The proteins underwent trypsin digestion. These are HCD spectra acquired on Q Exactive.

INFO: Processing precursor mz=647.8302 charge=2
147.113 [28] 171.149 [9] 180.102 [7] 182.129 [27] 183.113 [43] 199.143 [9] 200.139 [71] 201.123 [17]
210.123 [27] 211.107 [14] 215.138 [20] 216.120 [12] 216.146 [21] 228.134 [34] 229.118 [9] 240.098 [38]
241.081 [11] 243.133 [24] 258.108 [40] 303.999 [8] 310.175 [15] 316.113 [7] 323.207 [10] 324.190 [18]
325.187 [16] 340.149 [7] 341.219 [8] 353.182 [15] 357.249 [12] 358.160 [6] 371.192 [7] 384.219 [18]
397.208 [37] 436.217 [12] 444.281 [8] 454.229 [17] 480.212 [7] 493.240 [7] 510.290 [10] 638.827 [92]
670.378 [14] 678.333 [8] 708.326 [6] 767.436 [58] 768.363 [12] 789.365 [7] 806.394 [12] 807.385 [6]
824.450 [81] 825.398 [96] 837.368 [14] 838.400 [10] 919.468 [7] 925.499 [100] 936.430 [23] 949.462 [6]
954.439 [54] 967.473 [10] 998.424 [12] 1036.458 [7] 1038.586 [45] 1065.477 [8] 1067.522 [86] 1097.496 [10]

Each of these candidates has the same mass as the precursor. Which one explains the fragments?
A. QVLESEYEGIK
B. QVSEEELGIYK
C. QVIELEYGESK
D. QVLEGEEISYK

Choose D, QVLEGEEISYK.

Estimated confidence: confident, 99%
Interpreted peaks:
* 825.398 = y7
* 638.827 = p-18^2+
* 1067.522 = y9
* 200.139 = a2
* 954.439 = y8
* 183.113 = IS-18 internal
* 397.208 = y3
* 228.134 = b2
* 147.113 = y1
* 210.123 = b2-18
* 243.133 = LE internal
* 936.430 = y8-18
* 215.138 = LE-28 internal
* 324.190 = b3-17
* 201.123 = IS internal
* 310.175 = y2
* 211.107 = b2-17
* 510.290 = y4
* 967.473 = b9-18
* 323.207 = b3-18
* 341.219 = b3
* 316.113 = EGE internal
* 807.385 = y7-18
Another precursor seems to contribute: EQITGPPESPIK (2+), giving b2 258.108, y3 357.249, b3 371.192, y4 444.281, y6 670.378, y8 824.450, y9 925.499, y10 1038.586